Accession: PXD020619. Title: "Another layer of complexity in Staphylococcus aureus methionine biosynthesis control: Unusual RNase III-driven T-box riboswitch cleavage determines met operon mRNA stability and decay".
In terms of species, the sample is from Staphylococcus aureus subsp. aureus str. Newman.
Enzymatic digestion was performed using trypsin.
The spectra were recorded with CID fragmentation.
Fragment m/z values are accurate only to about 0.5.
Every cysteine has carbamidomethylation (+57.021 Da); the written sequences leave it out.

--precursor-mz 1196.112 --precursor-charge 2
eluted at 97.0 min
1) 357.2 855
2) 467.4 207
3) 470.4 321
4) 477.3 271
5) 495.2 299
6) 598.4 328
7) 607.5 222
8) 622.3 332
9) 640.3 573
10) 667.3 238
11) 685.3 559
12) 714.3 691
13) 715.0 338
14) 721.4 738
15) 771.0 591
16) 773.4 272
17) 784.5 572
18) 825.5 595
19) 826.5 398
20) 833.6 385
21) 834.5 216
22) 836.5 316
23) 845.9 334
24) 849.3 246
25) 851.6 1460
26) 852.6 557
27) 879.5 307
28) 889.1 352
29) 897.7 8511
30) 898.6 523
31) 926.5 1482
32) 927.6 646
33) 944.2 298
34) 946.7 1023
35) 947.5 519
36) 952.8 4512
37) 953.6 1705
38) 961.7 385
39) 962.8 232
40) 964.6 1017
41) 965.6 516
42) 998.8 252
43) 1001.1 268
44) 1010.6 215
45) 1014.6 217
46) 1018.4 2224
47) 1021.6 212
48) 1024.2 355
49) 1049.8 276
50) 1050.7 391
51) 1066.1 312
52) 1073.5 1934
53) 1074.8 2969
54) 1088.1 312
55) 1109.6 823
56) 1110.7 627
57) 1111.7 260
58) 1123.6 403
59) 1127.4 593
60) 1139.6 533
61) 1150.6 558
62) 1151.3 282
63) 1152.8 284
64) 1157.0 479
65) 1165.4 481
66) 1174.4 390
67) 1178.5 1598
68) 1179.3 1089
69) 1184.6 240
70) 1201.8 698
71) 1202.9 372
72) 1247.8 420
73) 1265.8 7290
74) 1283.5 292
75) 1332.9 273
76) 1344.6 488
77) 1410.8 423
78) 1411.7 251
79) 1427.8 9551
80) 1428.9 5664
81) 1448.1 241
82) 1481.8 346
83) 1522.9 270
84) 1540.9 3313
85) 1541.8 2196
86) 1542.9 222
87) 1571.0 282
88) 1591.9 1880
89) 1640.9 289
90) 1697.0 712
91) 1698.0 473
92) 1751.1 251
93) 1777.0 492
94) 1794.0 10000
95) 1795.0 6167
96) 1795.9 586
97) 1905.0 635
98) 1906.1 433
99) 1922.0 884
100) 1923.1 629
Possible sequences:
1. NEIIQPGVLPEKFTGQSACFR	high, 99%
PTMs: only the fixed ones
Formula: C106H167N29O32S
Calculated monoisotopic mass: 2390.2053 Da
Share of listed intensity explained: 69%
Observed mass: 2390.209 Da
Annotated peaks: 357.2 b3, 470.4 b4, 598.4 b5, 622.3 y5-H2O, 640.3 y5, 771.0 y13^2, 825.5 y7, 826.5 y7 13C, 833.6 b8-H2O, 851.6 b8, 852.6 b8 13C, 897.7 y16^2, 926.5 y8, 927.6 y8 13C, 946.7 b9-H2O, 952.8 y17-H2O^2, 964.6 b9, 965.6 b9 13C, 1018.4 y18^2, 1073.5 y9, 1074.8 y19^2, 1184.6 y10-NH3, 1201.8 y10, 1202.9 y10 13C, 1410.8 y12-NH3, 1411.7 y12-NH3 13C, 1427.8 y12, 1428.9 y12 13C, 1522.9 y13-H2O, 1540.9 y13, 1541.8 y13 13C, 1697.0 y15, 1698.0 y15 13C, 1777.0 y16-NH3, 1794.0 y16, 1795.0 y16 13C, 1905.0 y17-NH3, 1906.1 y17-NH3 13C, 1922.0 y17, 1923.1 y17 13C